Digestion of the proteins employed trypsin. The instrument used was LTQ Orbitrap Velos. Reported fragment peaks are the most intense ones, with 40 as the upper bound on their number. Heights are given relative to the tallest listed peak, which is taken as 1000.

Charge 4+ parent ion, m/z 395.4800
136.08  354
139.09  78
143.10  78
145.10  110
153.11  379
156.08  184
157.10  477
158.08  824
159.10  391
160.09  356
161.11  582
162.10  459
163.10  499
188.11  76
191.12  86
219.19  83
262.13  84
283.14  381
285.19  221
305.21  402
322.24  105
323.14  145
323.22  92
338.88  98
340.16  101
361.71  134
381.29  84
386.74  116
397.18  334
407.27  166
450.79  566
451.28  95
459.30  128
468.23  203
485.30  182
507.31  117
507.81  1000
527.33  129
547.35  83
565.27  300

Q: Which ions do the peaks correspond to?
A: 136.08 (imm. Y), 156.08 (y1+), 283.14 (y6++), 340.16 (y3+), 397.18 (y4+), 450.79 (b2++), 507.81 (b3++), 565.27 (y6+)

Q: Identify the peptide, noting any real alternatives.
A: [iTRAQ8plex]-YK[iTRAQ8plex]NPAGPSH, fairly high